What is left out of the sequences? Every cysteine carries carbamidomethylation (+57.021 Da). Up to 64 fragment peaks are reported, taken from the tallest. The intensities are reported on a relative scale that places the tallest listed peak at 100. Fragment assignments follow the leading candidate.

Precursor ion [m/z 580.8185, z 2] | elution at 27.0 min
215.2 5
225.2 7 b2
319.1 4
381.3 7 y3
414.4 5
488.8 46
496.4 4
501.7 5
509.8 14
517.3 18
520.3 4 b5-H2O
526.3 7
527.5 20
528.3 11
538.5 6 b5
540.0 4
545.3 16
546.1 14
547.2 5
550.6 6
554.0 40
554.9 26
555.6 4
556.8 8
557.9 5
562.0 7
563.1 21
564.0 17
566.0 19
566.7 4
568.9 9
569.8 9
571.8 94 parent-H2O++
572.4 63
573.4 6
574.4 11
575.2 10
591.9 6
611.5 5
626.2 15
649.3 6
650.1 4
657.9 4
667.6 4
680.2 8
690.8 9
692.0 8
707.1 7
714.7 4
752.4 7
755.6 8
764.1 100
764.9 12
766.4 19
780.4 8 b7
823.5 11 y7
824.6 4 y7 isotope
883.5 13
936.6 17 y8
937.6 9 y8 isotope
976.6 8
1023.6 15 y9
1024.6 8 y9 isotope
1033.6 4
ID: HSISLLEFSK - 99%
Elemental formula: C53H85N13O16
Theoretical neutral mass: 1159.6237 Da
Error: -1.1 ppm
Cleavages seen: 5 of 9
Protein match: 4Fe-4S ferredoxin-type domain-containing protein (B2M23_10105, A0AAC9QUL8)
Protein positions: 106-115
Precursor neutral mass: 1159.622 Da
Residues whose order the peaks leave open: S4-L5, L6-E7, F8-K10

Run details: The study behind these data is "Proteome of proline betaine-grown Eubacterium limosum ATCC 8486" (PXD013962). Organism(s): Eubacterium limosum. Conditions of this sample: strain: ATCC 8486; material: cells; medium: defined medium with 50 mM proline betaine; treatment: growth substrate proline betaine. Digested with trypsin. Acquisition was done on Orbitrap Fusion. Low-resolution MS/MS; allow 0.5 m/z on fragment masses.